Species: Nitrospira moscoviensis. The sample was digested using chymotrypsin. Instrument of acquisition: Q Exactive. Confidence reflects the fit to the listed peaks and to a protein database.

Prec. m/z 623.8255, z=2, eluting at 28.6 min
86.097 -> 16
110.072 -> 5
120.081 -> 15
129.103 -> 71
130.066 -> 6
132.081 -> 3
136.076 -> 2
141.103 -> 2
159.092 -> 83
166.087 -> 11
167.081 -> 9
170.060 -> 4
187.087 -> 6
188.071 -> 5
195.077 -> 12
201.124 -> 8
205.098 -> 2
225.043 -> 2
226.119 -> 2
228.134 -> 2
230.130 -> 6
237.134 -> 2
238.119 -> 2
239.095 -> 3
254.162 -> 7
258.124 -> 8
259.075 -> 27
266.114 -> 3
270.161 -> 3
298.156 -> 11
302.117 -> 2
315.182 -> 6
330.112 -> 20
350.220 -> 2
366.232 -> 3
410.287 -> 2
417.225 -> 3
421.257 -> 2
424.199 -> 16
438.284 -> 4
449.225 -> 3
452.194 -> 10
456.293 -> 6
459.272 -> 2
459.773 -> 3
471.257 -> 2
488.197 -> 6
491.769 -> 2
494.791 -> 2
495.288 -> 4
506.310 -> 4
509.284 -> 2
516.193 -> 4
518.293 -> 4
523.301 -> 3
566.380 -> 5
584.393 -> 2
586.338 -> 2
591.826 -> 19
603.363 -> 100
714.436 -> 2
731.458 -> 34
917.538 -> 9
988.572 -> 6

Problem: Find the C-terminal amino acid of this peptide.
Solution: It is phenylalanine (F).

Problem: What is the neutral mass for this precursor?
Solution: Mass (neutral) 1245.636 Da, computed as (m/z − 1.00728) × 2.

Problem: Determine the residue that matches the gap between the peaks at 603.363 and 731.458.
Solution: They sit 128.095 apart, and that matches lysine (K) (residue mass 128.095).

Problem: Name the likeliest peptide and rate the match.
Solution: (-17.03)-QM(+15.99)AWKPRLAF, confident

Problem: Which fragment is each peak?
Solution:
y1	166.087
y4	506.310
y5	603.363
y6	731.458
y6(2+)	366.232
y7	917.538
y7(2+)	459.272
y8	988.572
y8(2+)	494.791
b2	259.075
b3	330.112
b4	516.193
b7(2+)	449.225
y5-17	586.338
y6-17	714.436
b2-64	195.077
b3-64	266.114
b4-64	452.194
a3	302.117
a4	488.197
p-64(2+)	591.826
internal AW-28	230.130
internal PR	254.162
internal AW	258.124
internal WK	315.182
internal PRLA	438.284
immonium L/I	86.097
immonium F	120.081
immonium W	159.092